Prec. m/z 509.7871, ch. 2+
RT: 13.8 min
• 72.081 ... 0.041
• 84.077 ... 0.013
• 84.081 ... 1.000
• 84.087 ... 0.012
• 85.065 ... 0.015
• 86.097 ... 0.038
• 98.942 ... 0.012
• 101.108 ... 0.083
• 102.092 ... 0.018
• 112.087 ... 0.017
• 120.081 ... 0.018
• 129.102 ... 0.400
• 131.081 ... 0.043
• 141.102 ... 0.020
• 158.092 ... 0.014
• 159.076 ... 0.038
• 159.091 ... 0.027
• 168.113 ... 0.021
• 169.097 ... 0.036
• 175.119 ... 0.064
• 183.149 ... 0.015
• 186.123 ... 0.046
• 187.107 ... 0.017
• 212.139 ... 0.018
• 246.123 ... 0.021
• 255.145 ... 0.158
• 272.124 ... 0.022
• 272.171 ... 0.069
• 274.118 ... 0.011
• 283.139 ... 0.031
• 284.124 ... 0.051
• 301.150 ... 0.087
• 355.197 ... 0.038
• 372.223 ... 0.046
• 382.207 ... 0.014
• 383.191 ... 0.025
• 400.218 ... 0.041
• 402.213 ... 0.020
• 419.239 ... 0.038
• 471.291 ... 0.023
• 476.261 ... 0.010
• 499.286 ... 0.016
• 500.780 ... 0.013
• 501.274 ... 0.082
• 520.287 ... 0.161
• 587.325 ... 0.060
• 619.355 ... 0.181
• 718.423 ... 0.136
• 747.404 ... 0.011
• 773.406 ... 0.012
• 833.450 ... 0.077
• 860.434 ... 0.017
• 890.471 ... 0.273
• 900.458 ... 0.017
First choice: KGDVVTFPR, probability 0.99
PTMs: none
Formula: C46H75N13O13
Calculated mass: 1017.5607 Da
Mass error: -1.1 ppm
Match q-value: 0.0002
Protein: Aspartokinase (Cthe_1375, A3DF78)
Position in protein: 188-196
Stretches of unproven order: none
Interpreted peaks:
• 72.081 ... 0.041 (V immonium)
• 84.077 ... 0.013 (n/a)
• 84.081 ... 1.000 (K-NH3 immonium)
• 84.087 ... 0.012 (n/a)
• 85.065 ... 0.015 (n/a)
• 86.097 ... 0.038 (n/a)
• 98.942 ... 0.012 (n/a)
• 101.108 ... 0.083 (a1)
• 102.092 ... 0.018 (n/a)
• 112.087 ... 0.017 (R-NH3 immonium)
• 120.081 ... 0.018 (F immonium)
• 129.102 ... 0.400 (n/a)
• 131.081 ... 0.043 (n/a)
• 141.102 ... 0.020 (n/a)
• 158.092 ... 0.014 (y1-NH3)
• 159.076 ... 0.038 (n/a)
• 159.091 ... 0.027 (n/a)
• 168.113 ... 0.021 (b2-H2O)
• 169.097 ... 0.036 (b2-NH3)
• 175.119 ... 0.064 (y1)
• 183.149 ... 0.015 (n/a)
• 186.123 ... 0.046 (b2)
• 187.107 ... 0.017 (n/a)
• 212.139 ... 0.018 (n/a)
• 246.123 ... 0.021 (n/a)
• 255.145 ... 0.158 (y2-NH3)
• 272.124 ... 0.022 (internal-GDV)
• 272.171 ... 0.069 (y2)
• 274.118 ... 0.011 (n/a)
• 283.139 ... 0.031 (b3-H2O)
• 284.124 ... 0.051 (b3-NH3)
• 301.150 ... 0.087 (b3)
• 355.197 ... 0.038 (n/a)
• 372.223 ... 0.046 (a4)
• 382.207 ... 0.014 (b4-H2O)
• 383.191 ... 0.025 (b4-NH3)
• 400.218 ... 0.041 (b4)
• 402.213 ... 0.020 (y3-NH3)
• 419.239 ... 0.038 (y3)
• 471.291 ... 0.023 (a5)
• 476.261 ... 0.010 (n/a)
• 499.286 ... 0.016 (b5)
• 500.780 ... 0.013 (parent-H2O++)
• 501.274 ... 0.082 (parent-NH3++)
• 520.287 ... 0.161 (y4)
• 587.325 ... 0.060 (n/a)
• 619.355 ... 0.181 (y5)
• 718.423 ... 0.136 (y6)
• 747.404 ... 0.011 (b7)
• 773.406 ... 0.012 (n/a)
• 833.450 ... 0.077 (y7)
• 860.434 ... 0.017 (n/a)
• 890.471 ... 0.273 (y8)
• 900.458 ... 0.017 (n/a)

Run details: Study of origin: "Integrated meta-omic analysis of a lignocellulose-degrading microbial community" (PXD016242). The sample: organism: SEM1b microbial consortium (Ruminiclostridium thermocellum, Coprothermobacter proteolyticus, Methanothermobacter thermautotrophicus and others); material: cells from culture; medium: spruce cellulose medium; time: 13 h. The digestion used trypsin. Setup: Q Exactive, HCD.